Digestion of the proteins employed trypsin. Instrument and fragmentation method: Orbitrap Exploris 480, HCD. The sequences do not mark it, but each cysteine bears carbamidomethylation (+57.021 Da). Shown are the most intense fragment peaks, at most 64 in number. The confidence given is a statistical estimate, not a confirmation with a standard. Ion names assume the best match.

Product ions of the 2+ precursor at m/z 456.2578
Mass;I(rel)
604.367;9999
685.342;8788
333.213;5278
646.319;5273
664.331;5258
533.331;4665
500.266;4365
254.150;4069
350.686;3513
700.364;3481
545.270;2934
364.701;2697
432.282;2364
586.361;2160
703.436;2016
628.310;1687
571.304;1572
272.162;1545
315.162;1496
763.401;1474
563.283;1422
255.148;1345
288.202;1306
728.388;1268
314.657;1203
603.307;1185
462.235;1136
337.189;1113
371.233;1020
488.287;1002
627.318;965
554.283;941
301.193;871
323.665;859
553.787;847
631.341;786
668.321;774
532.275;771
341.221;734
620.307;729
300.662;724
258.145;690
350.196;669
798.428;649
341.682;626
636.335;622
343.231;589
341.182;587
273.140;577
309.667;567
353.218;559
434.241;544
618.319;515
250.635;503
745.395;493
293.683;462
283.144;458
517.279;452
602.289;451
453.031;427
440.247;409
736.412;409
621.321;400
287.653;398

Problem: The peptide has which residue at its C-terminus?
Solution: The residue is arginine (R).

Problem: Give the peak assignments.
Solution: y4 = 500.266, y4^2 = 250.635, y5 = 571.304, y6 = 685.342, y7 = 798.428, b3 = 341.221, y2-NH3 = 255.148, y5-NH3 = 554.283, y6-NH3 = 668.321

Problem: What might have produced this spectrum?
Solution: {"LINAPMPR": "probable"}
Probable co-eluting peptide: KEGFTTVATVVSK, charge 3, m/z 456.26; its peaks: b2 = 258.145, y3 = 333.213, y4 = 432.282, b4 = 462.235, y5 = 533.331, b5 = 563.283, y6 = 604.367, b6 = 664.331, y7 = 703.436, b7 = 763.401